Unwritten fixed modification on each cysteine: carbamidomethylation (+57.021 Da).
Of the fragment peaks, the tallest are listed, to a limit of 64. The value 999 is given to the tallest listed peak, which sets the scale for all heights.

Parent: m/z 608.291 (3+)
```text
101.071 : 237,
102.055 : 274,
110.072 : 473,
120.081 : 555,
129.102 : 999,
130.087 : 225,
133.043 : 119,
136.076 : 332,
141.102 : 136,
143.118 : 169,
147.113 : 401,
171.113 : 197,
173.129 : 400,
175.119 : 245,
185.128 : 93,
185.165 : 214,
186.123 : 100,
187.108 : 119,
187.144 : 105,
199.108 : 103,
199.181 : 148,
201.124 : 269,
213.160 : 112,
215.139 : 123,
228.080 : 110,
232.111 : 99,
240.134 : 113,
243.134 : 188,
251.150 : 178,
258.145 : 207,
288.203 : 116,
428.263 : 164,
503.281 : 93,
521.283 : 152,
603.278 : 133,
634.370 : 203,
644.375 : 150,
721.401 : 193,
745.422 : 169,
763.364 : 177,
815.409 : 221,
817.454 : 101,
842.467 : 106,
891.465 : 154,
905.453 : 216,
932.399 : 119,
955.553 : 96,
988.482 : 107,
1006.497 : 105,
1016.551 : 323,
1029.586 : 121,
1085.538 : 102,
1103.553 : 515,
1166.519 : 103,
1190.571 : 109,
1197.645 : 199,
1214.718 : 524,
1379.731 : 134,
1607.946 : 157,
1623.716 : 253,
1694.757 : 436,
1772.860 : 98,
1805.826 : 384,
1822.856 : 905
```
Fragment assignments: y1 = 147.11, y5 = 503.28, y7 = 763.36, y8 = 891.47, y14 = 1623.72, y15 = 1694.76, b8 = 932.40, y1-H2O = 129.10, y1-NH3 = 130.09, y2-H2O = 258.15, precursor = 1822.86, imm. E = 102.06
Match: KADMDELEKEMGAVEK, probability 90%
Monoisotopic mass: 1821.8489 Da | Intensity explained: 30% | Bonds covered: 6 of 15 | Order not fixed by the main ion series: D3-E8, E10-M11, G12-E15

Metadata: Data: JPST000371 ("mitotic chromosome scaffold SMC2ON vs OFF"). The analysed material came from Gallus gallus. The peptides result from digestion with trypsin. Note that the instrument was LTQ Orbitrap Velos.